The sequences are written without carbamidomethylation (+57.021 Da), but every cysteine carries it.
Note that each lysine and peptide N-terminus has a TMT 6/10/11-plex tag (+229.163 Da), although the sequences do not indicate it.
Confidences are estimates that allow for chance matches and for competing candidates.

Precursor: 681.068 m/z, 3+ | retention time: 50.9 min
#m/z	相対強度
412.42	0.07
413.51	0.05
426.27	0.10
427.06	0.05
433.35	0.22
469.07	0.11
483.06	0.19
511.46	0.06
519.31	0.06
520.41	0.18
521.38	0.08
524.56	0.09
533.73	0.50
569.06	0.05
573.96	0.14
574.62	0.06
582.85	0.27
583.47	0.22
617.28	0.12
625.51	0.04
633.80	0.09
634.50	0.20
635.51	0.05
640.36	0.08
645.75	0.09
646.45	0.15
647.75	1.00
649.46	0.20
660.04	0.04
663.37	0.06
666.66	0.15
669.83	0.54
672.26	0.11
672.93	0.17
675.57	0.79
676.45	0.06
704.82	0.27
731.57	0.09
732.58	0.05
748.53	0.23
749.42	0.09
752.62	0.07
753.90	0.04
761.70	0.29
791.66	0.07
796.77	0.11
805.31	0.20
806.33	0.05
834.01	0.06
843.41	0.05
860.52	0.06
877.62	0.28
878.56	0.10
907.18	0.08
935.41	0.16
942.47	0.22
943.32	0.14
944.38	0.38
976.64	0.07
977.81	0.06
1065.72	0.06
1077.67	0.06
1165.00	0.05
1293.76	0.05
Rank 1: KYTLTVENNSGK, probability 0.99
Elemental formula: C82[13C]12H156N19[15N]3O27
Intensity explained: 50%
From protein: Titin (Ttn, A2ASS6)
Position in protein: 30214-30225
Measured neutral mass: 2040.182 Da
Peptide ends: one end was not made by the enzyme
Order not shown by the fragments: K1-Y2, G11-K12
Peak identities:
mz,ion
426.27,b(3)^2
433.35,y(2)
483.06,b(4)^2
520.41,y(3)
521.38,y(3)+i
533.73,b(5)^2
573.96,b(6)-H2O^2
582.85,b(6)^2
634.50,y(4)
635.51,y(4)+i
646.45,y(10)^2
647.75,b(7)^2
704.82,b(8)^2
731.57,y(5)-NH3
748.53,y(5)
749.42,y(5)+i
752.62,b(9)-H2O^2
761.70,b(9)^2
805.31,b(10)^2
860.52,y(6)-NH3
877.62,y(6)
878.56,y(6)+i
976.64,y(7)
1065.72,b(5)
1077.67,y(8)
1293.76,b(7)

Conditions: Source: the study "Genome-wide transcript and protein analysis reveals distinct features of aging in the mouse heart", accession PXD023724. Source species: Mus musculus. Whole hearts lysed in SDS buffer, reduced/alkylated, methanol/chloroform precipitated, Lys-C/trypsin digested, TMT 10-plex labelled, basic reversed-phase fractionated into 24 fractions, LC-MS/MS on Orbitrap Fusion. Recorded for this sample: strain: Diversity Outbred; material: heart; mixed in run: 10 mice of ages 6, 12 and 18 months, both sexes. Enzyme used for proteolysis: trypsin. Recorded with CID fragmentation (instrument: Orbitrap Fusion). Fragment tolerance: 0.5 m/z.